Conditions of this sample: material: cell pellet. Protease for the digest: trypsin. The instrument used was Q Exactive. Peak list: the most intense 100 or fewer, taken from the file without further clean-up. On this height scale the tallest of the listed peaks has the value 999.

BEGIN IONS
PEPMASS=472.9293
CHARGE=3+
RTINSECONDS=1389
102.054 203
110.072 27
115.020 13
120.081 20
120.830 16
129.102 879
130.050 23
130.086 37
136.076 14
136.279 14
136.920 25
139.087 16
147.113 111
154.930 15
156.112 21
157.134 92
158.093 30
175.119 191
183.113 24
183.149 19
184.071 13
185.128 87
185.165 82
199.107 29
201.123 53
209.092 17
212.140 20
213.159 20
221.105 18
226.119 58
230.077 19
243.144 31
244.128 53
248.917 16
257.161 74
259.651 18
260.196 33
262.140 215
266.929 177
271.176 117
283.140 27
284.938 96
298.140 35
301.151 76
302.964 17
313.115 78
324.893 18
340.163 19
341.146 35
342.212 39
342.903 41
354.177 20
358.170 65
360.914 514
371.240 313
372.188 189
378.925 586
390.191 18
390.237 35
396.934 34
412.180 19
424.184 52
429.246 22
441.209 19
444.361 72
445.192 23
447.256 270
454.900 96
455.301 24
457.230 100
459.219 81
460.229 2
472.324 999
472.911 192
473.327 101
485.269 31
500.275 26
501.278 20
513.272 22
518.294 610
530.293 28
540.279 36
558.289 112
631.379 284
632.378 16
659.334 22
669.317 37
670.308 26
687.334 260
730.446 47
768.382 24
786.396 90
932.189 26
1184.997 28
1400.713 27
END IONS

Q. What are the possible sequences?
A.
#1 KNDTVEVIAGKDK (confident)

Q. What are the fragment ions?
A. 102.05 (E immonium), 129.10 (y1-H2O), 130.09 (y1-NH3), 147.11 (y1), 221.11 (b4-H2O++), 226.12 (b2-NH3), 243.14 (b2), 244.13 (y2-H2O), 257.16 (int AGK), 259.65 (y5++), 262.14 (y2), 301.15 (int GKD), 340.16 (b3-H2O), 341.15 (b3-NH3), 358.17 (b3), 372.19 (int AGKD), 390.24 (y3), 429.25 (y4-H2O), 441.21 (b4-H2O), 445.19 (int DTVE), 447.26 (y4), 459.22 (b4), 500.28 (y5-H2O), 518.29 (y5), 530.29 (a5), 540.28 (b5-H2O), 558.29 (b5), 631.38 (y6), 632.38 (y6 isotope), 659.33 (a6), 669.32 (b6-H2O), 670.31 (b6-NH3), 687.33 (b6), 730.45 (y7), 768.38 (b7-H2O), 786.40 (b7)

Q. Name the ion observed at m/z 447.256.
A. That's y4 at m/z 447.256, in other words the last 4 residues (GKDK), charge 1+.

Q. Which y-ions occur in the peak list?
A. y1, y2, y3, y4, y5, y6 and y7.

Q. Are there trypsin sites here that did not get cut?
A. 2; cleavage was missed after K1 and K11.